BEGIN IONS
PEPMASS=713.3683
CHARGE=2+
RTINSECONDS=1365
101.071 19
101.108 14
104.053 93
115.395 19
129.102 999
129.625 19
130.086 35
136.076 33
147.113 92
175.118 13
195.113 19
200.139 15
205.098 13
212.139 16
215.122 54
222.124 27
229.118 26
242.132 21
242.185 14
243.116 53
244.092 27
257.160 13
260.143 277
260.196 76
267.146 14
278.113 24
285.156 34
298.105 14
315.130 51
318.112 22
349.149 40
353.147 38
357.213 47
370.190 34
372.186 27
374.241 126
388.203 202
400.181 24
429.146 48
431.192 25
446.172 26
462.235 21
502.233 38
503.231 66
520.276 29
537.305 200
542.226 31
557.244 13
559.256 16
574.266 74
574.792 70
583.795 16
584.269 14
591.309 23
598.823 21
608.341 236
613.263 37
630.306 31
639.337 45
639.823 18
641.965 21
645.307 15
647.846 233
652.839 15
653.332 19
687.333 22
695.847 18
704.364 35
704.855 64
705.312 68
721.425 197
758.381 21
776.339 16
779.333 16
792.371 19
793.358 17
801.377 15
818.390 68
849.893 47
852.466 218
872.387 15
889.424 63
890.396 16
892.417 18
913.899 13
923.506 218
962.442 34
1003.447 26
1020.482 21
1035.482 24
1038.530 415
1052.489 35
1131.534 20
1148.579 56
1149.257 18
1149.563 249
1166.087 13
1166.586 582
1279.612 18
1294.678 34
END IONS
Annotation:
y_1 147.113
y_2 260.196
y_3 374.241
y_4 537.305
y_5 608.341
y_6 721.425
y_7 852.466
y_8 923.506
y_9 1038.530
y_10 1166.586
y_10++ 583.795
y_11 1294.678
y_11++ 647.846
b_2 260.143
b_3 388.203
b_4 503.231
b_5 574.266
b_6 705.312
b_7 818.390
b_8 889.424
b_9 1052.489
b_11 1279.612
y_1-H2O 129.102
y_1-NH3 130.086
y_2-H2O 242.185
y_3-NH3 357.213
y_4-NH3 520.276
y_5-NH3 591.309
y_10-H2O 1148.579
y_10-NH3 1149.563
y_10-H2O++ 574.792
y_11-NH3++ 639.337
b_2-H2O 242.132
b_2-NH3 243.116
b_3-H2O 370.190
b_5-NH3 557.244
p-H2O++ 704.364
p-NH3++ 704.855
int. QD 244.092
int. KQ 257.160
int. YN 278.113
int. QDA 315.130
int. DAM 318.112
int. AYN 349.149
int. KQD 372.186
int. QDAM 446.172
int. LAYN 462.235
imm Q 101.071
imm K 101.108
imm M 104.053
imm Y 136.076
Matches:
1) MKQDAMLAYNLK - 0.99
Elemental formula: C62H104N16O18S2; Calculated mass: 1424.7156 Da; Mass error: +4.5 ppm; Intensity explained: 84%; Species: Methanococcus maripaludis; Observed mass: 1424.722 Da; Order not shown by the fragments: none

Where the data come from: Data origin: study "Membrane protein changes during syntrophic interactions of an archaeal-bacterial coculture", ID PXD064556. The study covers Nitratidesulfovibrio vulgaris str. Hildenborough and Methanococcus maripaludis S2. Cleavage enzyme: trypsin. The instrument was Orbitrap Exploris 480, and the fragmentation method was HCD.